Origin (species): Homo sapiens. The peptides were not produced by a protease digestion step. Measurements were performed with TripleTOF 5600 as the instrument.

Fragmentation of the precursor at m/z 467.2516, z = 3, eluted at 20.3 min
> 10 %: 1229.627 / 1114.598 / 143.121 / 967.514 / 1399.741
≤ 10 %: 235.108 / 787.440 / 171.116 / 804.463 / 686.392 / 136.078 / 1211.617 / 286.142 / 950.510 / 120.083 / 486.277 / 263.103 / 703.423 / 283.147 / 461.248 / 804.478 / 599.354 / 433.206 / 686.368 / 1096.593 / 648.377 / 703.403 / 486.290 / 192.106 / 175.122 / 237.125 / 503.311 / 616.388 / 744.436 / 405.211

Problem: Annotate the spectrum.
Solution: 175.12: y1 +R, 503.31: y4 +TRA, 616.39: y5 +I, 703.42: y6 +S, 804.46: y7 +T, 967.51: y8 +Y, 1114.60: y9 +F, 1229.63: y10 +D, 171.12: b2 +GI, 286.14: b3 +D, 433.21: b4 +F, 486.28: y4-NH3, 599.35: y5-NH3, 686.39: y6-NH3, 787.44: y7-NH3, 950.51: y8-NH3, 1096.59: y9-H2O, 1211.62: y10-H2O, 405.21: a4, 461.25: p-H2O³⁺, 1399.74: p, 235.11: int(DF-CO), 263.10: int(DF), 120.08: imm F, 136.08: imm Y

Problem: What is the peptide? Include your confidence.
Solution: GIDFYTSITRAR - 99%

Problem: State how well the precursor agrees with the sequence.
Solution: The expected m/z is 467.2491, making the error +5.3 ppm.

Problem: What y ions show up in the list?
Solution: y1, y4, y5, y6, y7, y8, y9 and y10.